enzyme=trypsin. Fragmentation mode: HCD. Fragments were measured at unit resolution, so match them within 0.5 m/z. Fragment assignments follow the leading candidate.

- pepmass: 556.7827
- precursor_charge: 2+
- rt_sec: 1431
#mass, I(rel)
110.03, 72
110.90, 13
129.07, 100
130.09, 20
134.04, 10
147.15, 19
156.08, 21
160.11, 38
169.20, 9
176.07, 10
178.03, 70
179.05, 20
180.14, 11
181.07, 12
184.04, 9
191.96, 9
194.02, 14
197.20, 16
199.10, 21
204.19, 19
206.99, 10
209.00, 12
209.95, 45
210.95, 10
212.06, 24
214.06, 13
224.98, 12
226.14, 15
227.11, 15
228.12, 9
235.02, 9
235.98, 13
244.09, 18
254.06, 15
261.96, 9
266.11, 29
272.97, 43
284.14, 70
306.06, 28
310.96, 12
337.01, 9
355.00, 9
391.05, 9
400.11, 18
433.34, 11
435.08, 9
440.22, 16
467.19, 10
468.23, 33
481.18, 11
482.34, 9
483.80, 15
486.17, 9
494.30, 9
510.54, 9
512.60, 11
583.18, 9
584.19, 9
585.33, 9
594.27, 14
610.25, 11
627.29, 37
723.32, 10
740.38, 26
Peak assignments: 147.15 [y1+ +K]; 284.14 [y2+ +H]; 627.29 [y5+ +DLD]; 740.38 [y6+ +L]; 486.17 [b4+]; 129.07 [y1-H2O+]; 266.11 [y2-H2O+]; 468.23 [b4-H2O+]; 583.18 [b5-H2O+]; 110.03 [imm H]
Possible peptides:
* EDKLDLDHK [near certain]
Calculated monoisotopic mass: 1111.5510 Da
Bonds covered: 4 of 8
Observed mass: 1111.551 Da
Cleavage: one end was not made by the enzyme
Order not fixed by the main ion series: E1-K3, D5-D7